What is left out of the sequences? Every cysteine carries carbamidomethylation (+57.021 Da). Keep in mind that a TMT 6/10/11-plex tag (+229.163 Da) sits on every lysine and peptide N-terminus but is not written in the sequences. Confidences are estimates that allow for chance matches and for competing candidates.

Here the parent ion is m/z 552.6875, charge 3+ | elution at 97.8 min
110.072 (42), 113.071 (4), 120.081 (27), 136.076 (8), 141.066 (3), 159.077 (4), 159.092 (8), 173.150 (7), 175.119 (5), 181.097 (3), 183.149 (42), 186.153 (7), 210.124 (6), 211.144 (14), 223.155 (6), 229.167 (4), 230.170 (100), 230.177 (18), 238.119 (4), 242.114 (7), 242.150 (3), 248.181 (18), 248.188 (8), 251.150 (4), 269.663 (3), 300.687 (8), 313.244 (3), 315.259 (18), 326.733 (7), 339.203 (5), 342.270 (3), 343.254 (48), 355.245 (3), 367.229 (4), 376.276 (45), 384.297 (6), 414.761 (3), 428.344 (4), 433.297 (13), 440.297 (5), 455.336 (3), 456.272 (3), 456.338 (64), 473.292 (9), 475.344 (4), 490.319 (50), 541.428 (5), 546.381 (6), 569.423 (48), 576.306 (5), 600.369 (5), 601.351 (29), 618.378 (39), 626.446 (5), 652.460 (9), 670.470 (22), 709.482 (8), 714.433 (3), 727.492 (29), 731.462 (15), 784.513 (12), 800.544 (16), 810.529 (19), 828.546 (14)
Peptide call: LLLTGTPLQNK
Probability correct: 60%
Lower-ranked matches: ILLTGTPLQNK (35%)
Fragment assignments (top candidate):
110.072 42 n/a
113.071 4 n/a
120.081 27 n/a
136.076 8 n/a
141.066 3 internal-TG-H2O
159.077 4 internal-TG
159.092 8 n/a
173.150 7 n/a
175.119 5 n/a
181.097 3 n/a
183.149 42 internal-PL-CO
186.153 7 n/a
210.124 6 n/a
211.144 14 internal-PL
223.155 6 n/a
229.167 4 n/a
230.170 100 whole tag
230.177 18 n/a
238.119 4 n/a
242.114 7 n/a
242.150 3 internal-LQ
248.181 18 n/a
248.188 8 n/a
251.150 4 n/a
269.663 3 n/a
300.687 8 n/a
313.244 3 n/a
315.259 18 a1
326.733 7 n/a
339.203 5 internal-PLQ
342.270 3 n/a
343.254 48 b1
355.245 3 n/a
367.229 4 n/a
376.276 45 y1
384.297 6 n/a
414.761 3 y5++
428.344 4 a2
433.297 13 n/a
440.297 5 n/a
455.336 3 n/a
456.272 3 n/a
456.338 64 b2
473.292 9 y2-NH3
475.344 4 n/a
490.319 50 y2
541.428 5 a3
546.381 6 n/a
569.423 48 b3
576.306 5 n/a
600.369 5 y3-H2O
601.351 29 y3-NH3
618.378 39 y3
626.446 5 n/a
652.460 9 b4-H2O
670.470 22 b4
709.482 8 b5-H2O
714.433 3 y4-NH3
727.492 29 b5
731.462 15 y4
784.513 12 n/a
800.544 16 a6
810.529 19 b6-H2O
828.546 14 b6

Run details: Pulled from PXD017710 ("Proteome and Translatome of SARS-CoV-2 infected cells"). The sample was sourced from Homo sapiens. Sample details: run type: fraction series; material: cells; fraction: 8. Cleavage enzyme: trypsin. The peptide ions were fragmented by HCD; the mass spectrometer was Q Exactive HF.